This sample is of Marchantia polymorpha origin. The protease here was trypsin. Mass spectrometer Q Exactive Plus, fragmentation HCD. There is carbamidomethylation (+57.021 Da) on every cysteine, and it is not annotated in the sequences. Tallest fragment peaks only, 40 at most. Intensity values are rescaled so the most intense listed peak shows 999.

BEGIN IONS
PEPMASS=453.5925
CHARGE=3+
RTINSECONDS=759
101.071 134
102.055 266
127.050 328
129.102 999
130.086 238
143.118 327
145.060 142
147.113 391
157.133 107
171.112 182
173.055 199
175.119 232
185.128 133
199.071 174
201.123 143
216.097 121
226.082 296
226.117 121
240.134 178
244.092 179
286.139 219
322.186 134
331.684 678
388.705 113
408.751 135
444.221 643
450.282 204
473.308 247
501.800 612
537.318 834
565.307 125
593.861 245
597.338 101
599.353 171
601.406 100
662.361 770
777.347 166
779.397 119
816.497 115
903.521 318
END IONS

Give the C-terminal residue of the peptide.
Lysine (K).

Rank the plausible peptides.
GDLAVSSQKPTKK
Reliability: high, 99%

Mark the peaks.
immonium Q (101.071), y1-H2O (129.102), y1-NH3 (130.086), a2 (145.060), y1 (147.113), b2 (173.055), b3 (286.139), y7++ (408.751), y4 (473.308), y9++ (501.800), y10++ (537.318), y11++ (593.861), y5 (601.406), y7 (816.497), y8 (903.521)

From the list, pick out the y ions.
y1, y4, y5, y7, y8, y9, y10 and y11.

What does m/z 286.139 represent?
At m/z 286.139 the ion is b3, which denotes the first 3 residues (GDL), charge 1+.